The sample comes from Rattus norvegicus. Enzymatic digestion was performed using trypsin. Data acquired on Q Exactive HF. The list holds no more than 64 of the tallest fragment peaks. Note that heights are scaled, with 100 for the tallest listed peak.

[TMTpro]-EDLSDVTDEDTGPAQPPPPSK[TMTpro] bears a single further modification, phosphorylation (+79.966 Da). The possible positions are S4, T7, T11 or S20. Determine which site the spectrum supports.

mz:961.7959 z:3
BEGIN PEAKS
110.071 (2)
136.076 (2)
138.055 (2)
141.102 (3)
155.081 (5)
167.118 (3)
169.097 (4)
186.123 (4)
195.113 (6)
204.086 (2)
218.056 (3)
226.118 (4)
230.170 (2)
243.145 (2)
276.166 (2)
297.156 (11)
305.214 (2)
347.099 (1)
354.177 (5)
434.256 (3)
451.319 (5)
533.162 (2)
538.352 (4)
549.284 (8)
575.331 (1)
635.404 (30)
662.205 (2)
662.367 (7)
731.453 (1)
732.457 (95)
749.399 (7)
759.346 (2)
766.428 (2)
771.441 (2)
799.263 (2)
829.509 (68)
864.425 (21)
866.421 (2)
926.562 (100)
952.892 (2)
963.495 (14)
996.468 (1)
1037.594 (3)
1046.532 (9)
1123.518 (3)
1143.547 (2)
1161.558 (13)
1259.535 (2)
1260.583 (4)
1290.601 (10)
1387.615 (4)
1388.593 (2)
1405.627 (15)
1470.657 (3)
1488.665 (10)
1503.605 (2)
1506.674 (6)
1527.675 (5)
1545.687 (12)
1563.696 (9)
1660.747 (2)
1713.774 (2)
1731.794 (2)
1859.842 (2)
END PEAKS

Agreement with b4 at 749.399, b5 at 864.425 and b6 at 963.495 is found for T7 but not for S4. Supporting ion data: b8 at 1259.535 and b10 at 1503.605. Fit: T7, not T11. Localization to T7 is in line with y4 at 732.457, y5 at 829.509 and y6 at 926.562; localization to S20 is not. [TMTpro]-EDLSDVT[Phospho]DEDTGPAQPPPPSK[TMTpro], with T7 as the site.

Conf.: very high
Peak labels: 141.102 (internal PA-CO); 155.081 (internal GP); 167.118 (internal PP-CO); 169.097 (internal PA); 195.113 (internal PP); 226.118 (internal QP); 297.156 (internal PAQ); 305.214 (whole tag); 354.177 (internal GPAQ); 434.256 (b1); 451.319 (y1); 538.352 (y2); 549.284 (b2); 635.404 (y3); 662.367 (b3); 732.457 (y4); 749.399 (b4); 829.509 (y5); 864.425 (b5); 926.562 (y6); 963.495 (b6); 1037.594 (y7-NH3); 1046.532 (b7-H3PO4); 1161.558 (b8-H3PO4); 1259.535 (b8); 1290.601 (b9-H3PO4); 1405.627 (b10-H3PO4); 1503.605 (b10); 1506.674 (b11-H3PO4); 1563.696 (b12-H3PO4); 1660.747 (b13-H3PO4); 1731.794 (b14-H3PO4); 1859.842 (b15-H3PO4)